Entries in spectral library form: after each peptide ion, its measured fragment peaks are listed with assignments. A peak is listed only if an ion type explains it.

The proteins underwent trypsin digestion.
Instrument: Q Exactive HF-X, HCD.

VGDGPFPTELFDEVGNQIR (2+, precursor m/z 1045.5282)
120.083	4	imm F
127.087	4	internal GP-CO
155.084	8	internal GP
175.121	14	y1
217.137	8	internal PF-CO
245.132	6	internal PF
270.112	6	internal DGP
288.206	8	y2
302.154	11	internal GPF
328.154	7	internal PTE
329.150	8	b4
416.268	6	y3
426.204	5	b5
441.241	6	internal PTEL
530.314	5	y4
545.279	30	a6
555.263	16	b6-H2O
573.274	33	b6
587.334	39	y5
686.405	17	y6
703.342	3	internal PTELFD
759.393	25	y13 2+
815.447	21	y7
881.453	10	y15 2+
900.422	5	b9
909.964	10	y16 2+
930.475	23	y8
1013.504	5	b10
1036.521	7	precursor-H2O 2+
1037.021	10	precursor-NH3 2+
1077.546	38	y9
1190.631	26	y10
1319.675	16	y11
1420.724	11	y12
1499.770	6	y13-H2O
1500.765	6	y13-NH3
1517.781	100	y13
1664.859	4	y14
ID confidence: 99%

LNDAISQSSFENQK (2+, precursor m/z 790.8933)
101.073	3	imm Q
129.104	8	y1-H2O
147.115	7	y1
183.115	6	internal IS-H2O
185.132	4	internal AI
187.074	3	internal DA
200.143	4	a2
201.127	3	internal IS
211.111	7	b2-NH3
216.102	4	internal SQ
228.137	24	b2
230.081	10	internal ND
258.150	4	y2-NH3
272.165	3	internal AIS
275.175	4	y2
300.160	10	internal DAI
301.117	29	internal NDA
326.140	5	b3-NH3
343.166	46	b3
386.209	11	a4
389.219	17	y3
396.194	4	b4-H2O
397.177	19	b4-NH3
414.204	64	b4
499.295	10	a5
510.265	4	b5-NH3
518.264	12	y4
527.290	8	b5
665.332	10	y5
752.368	16	y6
839.398	32	y7
950.437	10	y8-NH3
967.456	12	y8
1036.479	7	y9-H2O
1037.472	11	y9-NH3
1054.493	100	y9
1167.581	29	y10
1238.620	9	y11
1353.647	11	y12
ID confidence: 99%